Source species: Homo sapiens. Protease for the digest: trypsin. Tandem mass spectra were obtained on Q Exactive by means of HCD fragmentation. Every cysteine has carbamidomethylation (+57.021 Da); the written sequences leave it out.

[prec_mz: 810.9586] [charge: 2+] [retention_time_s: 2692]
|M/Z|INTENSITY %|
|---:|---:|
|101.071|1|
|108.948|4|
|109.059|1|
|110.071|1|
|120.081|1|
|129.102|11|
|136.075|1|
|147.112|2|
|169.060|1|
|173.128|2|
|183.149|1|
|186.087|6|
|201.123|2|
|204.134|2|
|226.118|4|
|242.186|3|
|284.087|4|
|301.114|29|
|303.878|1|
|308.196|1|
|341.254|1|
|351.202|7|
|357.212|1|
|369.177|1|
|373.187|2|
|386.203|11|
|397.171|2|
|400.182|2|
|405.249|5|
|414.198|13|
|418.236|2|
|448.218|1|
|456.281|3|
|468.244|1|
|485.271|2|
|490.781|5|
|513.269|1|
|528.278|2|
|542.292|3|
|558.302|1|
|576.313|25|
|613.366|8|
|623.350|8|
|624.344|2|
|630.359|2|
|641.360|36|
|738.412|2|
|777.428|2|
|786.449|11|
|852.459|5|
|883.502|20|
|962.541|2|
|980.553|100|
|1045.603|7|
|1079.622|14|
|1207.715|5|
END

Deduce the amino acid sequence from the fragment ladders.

The 2+ precursor ion, m/z 810.9586, has neutral mass 1619.903 Da.

y ions read from the C-terminal end; the starting point is water plus a proton (19.018):
y1 147.112: +128.094 = K
y2 204.134: +57.022 = G
y3 351.202: +147.068 = F
y5 576.313: +225.111 = perhaps P + Q (order unknown)
y7 786.449: +210.136 = perhaps L/I + P (order unknown)
y8 883.502: +97.053 = P
y9 980.553: +97.051 = P
y10 1079.622: +99.069 = V
y11 1207.715: +128.093 = K
Beyond the last y ion, up to the whole peptide (MH+): 413.19 = an open gap

b series, read from the N-terminus, starting from a proton (1.007):
b2 186.087: +185.080 = perhaps A + N, or G + Q (order unknown)
b3 301.114: +115.027 = D
b4 414.198: +113.084 = L/I
b5 542.292: +128.094 = K
b6 641.360: +99.068 = V
b7 738.412: +97.052 = P
b? 1045.603: +307.191 = an open gap

That gives [185.080 Da]DLKVPP[210.136 Da][225.111 Da]FGK; these steps do not settle the rest. I and L are not distinguished.

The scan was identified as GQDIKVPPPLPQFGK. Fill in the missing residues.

The gap of 185.080 is GQ, calculated 185.080.
The gap of 210.136 is PL, calculated 210.137.
The gap of 225.111 is PQ, calculated 225.111.
Total: 1619.904 Da calculated, 1619.903 Da from the precursor.

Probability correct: 0.99
Peak identities: 101.071: imm(Q); 120.081: imm(F); 129.102: y1-18; 147.112: y1; 169.060: b2-17; 186.087: b2; 204.134: y2; 226.118: int. PQ; 242.186: int. IK; 284.087: b3-17; 301.114: b3; 308.196: int. PPL; 341.254: int. IKV; 351.202: y3; 357.212: int. DIK; 373.187: int. PQF; 386.203: a4; 397.171: b4-17; 405.249: int. PPPL; 414.198: b4; 418.236: b8^2; 456.281: int. DIKV; 485.271: int. QDIK; 490.781: y9^2; 542.292: b5; 576.313: y5; 613.366: a6; 623.350: b6-18; 630.359: int. PPPLPQ; 641.360: b6; 738.412: b7; 786.449: y7; 883.502: y8; 980.553: y9; 1045.603: b10; 1079.622: y10; 1207.715: y11